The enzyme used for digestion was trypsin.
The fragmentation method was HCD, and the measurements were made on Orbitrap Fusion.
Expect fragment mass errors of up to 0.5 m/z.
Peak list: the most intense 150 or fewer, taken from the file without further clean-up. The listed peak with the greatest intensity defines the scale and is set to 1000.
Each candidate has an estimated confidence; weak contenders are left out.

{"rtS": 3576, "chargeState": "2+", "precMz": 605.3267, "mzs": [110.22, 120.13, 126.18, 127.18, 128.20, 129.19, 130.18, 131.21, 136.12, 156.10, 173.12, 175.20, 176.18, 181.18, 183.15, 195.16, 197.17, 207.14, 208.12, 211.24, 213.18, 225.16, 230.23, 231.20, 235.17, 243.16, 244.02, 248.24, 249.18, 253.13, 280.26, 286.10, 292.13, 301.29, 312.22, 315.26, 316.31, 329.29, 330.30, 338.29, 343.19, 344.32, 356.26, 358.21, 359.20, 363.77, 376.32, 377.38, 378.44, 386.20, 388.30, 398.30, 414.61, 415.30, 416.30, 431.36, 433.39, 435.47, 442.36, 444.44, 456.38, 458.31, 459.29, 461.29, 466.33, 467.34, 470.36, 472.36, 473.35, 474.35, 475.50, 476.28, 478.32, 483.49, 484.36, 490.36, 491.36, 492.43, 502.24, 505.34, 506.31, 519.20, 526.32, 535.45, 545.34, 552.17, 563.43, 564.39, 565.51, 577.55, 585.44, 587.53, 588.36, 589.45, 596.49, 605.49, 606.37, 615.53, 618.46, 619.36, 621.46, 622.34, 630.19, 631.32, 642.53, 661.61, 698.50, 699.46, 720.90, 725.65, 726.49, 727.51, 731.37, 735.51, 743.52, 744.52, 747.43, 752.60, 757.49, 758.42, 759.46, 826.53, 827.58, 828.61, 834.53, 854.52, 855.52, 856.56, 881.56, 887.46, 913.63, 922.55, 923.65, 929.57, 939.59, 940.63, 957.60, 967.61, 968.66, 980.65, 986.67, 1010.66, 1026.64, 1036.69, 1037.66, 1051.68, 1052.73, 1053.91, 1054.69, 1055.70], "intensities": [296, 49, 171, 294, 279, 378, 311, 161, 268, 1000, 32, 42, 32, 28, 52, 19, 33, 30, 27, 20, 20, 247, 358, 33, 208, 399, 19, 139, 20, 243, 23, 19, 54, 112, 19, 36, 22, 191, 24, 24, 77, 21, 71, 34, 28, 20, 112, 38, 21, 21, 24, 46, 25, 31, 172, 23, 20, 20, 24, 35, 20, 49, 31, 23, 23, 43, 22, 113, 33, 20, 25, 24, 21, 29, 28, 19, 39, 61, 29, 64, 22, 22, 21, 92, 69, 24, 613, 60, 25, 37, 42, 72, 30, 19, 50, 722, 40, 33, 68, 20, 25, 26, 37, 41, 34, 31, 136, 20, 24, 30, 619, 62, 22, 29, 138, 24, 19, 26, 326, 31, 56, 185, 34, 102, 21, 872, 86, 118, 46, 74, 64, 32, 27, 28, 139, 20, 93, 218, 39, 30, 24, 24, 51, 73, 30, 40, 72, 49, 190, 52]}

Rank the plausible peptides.
(+229.16)-VSFYQLSH, confident, 99%

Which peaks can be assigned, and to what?
m/z 156.10: y1
m/z 243.16: y2
m/z 356.26: y3
m/z 881.56: y7
m/z 329.29: b1
m/z 416.30: b2
m/z 563.43: b3
m/z 726.49: b4
m/z 854.52: b5
m/z 967.61: b6
m/z 1054.69: b7
m/z 225.16: y2-H2O
m/z 466.33: y4-H2O
m/z 398.30: b2-H2O
m/z 545.34: b3-H2O
m/z 1036.69: b7-H2O
m/z 301.29: a1
m/z 388.30: a2
m/z 535.45: a3
m/z 698.50: a4
m/z 826.53: a5
m/z 939.59: a6
m/z 110.22: Imm-H
m/z 120.13: Imm-F
m/z 136.12: Imm-Y
m/z 564.39: b3 13C
m/z 727.51: b4 13C
m/z 855.52: b5 13C
m/z 968.66: b6 13C
m/z 1055.70: b7 13C

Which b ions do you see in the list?
b1, b2, b3, b4, b5, b6 and b7.